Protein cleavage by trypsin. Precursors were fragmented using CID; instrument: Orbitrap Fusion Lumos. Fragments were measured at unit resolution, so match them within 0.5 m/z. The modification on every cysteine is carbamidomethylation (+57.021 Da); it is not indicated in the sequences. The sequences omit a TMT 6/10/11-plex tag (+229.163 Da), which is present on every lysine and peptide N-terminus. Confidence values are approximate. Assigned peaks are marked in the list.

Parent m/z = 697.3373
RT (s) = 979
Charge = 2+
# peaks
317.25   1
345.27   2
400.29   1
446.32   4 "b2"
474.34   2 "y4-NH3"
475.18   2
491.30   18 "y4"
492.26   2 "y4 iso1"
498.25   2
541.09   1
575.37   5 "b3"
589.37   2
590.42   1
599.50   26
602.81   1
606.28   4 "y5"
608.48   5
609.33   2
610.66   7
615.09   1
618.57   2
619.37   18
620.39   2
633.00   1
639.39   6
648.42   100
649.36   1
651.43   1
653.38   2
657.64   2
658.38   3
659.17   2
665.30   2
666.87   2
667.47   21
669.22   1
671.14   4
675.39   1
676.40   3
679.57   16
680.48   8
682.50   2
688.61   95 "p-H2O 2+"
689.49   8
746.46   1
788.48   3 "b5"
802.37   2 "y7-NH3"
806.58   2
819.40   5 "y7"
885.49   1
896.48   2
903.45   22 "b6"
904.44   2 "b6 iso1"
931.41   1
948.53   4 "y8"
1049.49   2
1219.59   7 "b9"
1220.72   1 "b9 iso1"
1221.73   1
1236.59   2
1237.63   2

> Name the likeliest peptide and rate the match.
SEEGRDMANR, 0.99

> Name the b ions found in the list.
b2, b3, b5, b6 and b9.